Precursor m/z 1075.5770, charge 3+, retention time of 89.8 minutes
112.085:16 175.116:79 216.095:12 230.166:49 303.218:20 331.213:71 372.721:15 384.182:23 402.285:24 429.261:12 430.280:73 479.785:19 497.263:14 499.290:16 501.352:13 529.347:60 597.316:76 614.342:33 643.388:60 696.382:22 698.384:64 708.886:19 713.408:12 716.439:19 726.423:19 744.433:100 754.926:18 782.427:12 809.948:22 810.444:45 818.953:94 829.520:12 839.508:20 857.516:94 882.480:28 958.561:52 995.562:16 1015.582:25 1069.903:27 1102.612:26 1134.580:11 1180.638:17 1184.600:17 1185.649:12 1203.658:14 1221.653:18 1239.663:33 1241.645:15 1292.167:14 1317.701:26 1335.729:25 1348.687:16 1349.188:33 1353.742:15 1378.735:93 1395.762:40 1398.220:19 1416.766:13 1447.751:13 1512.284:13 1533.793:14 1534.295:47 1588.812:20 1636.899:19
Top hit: [TMT6plex]-TVVNTITGSTNVGDQLPTGQLSVVPWRR
Estimated probability: 99%
Bonds covered: 18 of 27
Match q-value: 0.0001
From protein: AP-3 complex subunit mu-2 (Ap3m2, Q8R2R9)
Protein positions: 142-169
Species: Mus musculus
Stretches of unproven order: G13-D14, P17-V23, P25-R27
Peaks accounted for:
112.085 16 imm. R-NH3
175.116 79 y1
216.095 12 internal-NT
230.166 49 whole tag
303.218 20 a1
331.213 71 b1
372.721 15 unassigned
384.182 23 internal-PTGQ
402.285 24 a2
429.261 12 unassigned
430.280 73 b2
479.785 19 unassigned
497.263 14 internal-PTGQL
499.290 16 unassigned
501.352 13 a3
529.347 60 b3
597.316 76 y4-NH3
614.342 33 y4
643.388 60 b4
696.382 22 y5-NH3
698.384 64 y12^2
708.886 19 unassigned
713.408 12 y5
716.439 19 a5
726.423 19 b5-H2O
744.433 100 b5
754.926 18 y13^2
782.427 12 unassigned
809.948 22 y14-H2O^2
810.444 45 y14-NH3^2
818.953 94 y14^2
829.520 12 a6
839.508 20 b6-H2O
857.516 94 b6
882.480 28 y7-NH3
958.561 52 b7
995.562 16 y8-NH3
1015.582 25 b8
1069.903 27 precursor-NH3^3
1102.612 26 b9
1134.580 11 unassigned
1180.638 17 y10-NH3
1184.600 17 y22^2
1185.649 12 b10-H2O
1203.658 14 b10
1221.653 18 unassigned
1239.663 33 unassigned
1241.645 15 unassigned
1292.167 14 unassigned
1317.701 26 b11
1335.729 25 unassigned
1348.687 16 y25^2
1349.188 33 y25^2 M+1
1353.742 15 unassigned
1378.735 93 y12-NH3
1395.762 40 y12
1398.220 19 y26^2
1416.766 13 b12
1447.751 13 y27^2
1512.284 13 unassigned
1533.793 14 unassigned
1534.295 47 unassigned
1588.812 20 b14
1636.899 19 y14

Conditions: Material from Mus musculus was analysed. The sample: run type: fraction series; material: striatum; mixed conditions: vehicle + L-dopa and sitagliptin + L-dopa; fraction: fraction 01. Protease: trypsin. Instrument: Orbitrap Exploris 240, HCD.